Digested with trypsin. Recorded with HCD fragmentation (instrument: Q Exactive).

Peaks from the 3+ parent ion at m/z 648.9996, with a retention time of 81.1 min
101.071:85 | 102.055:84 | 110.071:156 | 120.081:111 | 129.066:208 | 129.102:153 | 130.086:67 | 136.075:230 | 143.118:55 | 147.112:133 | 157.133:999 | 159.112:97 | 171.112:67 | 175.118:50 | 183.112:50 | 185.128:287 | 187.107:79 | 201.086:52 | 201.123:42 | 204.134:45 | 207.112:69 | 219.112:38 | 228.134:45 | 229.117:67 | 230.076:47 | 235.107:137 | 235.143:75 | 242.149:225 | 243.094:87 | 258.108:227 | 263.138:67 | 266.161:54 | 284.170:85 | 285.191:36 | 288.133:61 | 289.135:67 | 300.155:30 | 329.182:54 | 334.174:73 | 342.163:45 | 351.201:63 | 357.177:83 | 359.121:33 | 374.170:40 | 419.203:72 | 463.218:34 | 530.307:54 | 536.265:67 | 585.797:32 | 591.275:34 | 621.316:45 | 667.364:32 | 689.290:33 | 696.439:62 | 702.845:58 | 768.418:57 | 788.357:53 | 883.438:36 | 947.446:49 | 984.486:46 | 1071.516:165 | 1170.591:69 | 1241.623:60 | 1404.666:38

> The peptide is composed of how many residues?
18 amino acid residues.

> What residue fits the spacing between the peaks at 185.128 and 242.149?
Observed 57.021, residue mass 57.021, matched to glycine (G).

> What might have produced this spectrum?
ALGAEVYAVSTDTHFVHK (99%)

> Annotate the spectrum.
147.112 y1, 284.170 y2, 530.307 y4, 667.364 y5, 768.418 y6, 883.438 y7, 984.486 y8, 1071.516 y9, 536.265 y9++, 1170.591 y10, 585.797 y10++, 1241.623 y11, 621.316 y11++, 702.845 y12++, 185.128 b2, 242.149 b3, 129.102 y1-H2O, 130.086 y1-NH3, 266.161 y2-H2O, 157.133 a2, 101.071 internal-GA-CO, 129.066 internal-GA, 143.118 internal-LG-CO, 159.112 internal-VS-CO, 171.112 internal-LG, 187.107 internal-VS, 201.086 internal-AE, 201.123 internal-EV-CO, 207.112 internal-YA-CO, 229.117 internal-EV, 235.107 internal-YA, 235.143 internal-VY-CO, 258.108 internal-GAE, 263.138 internal-VY, 300.155 internal-AEV, 334.174 internal-VYA, 357.177 internal-GAEV, 463.218 internal-AEVY, 102.055 imm. E, 110.071 imm. H, 120.081 imm. F, 136.075 imm. Y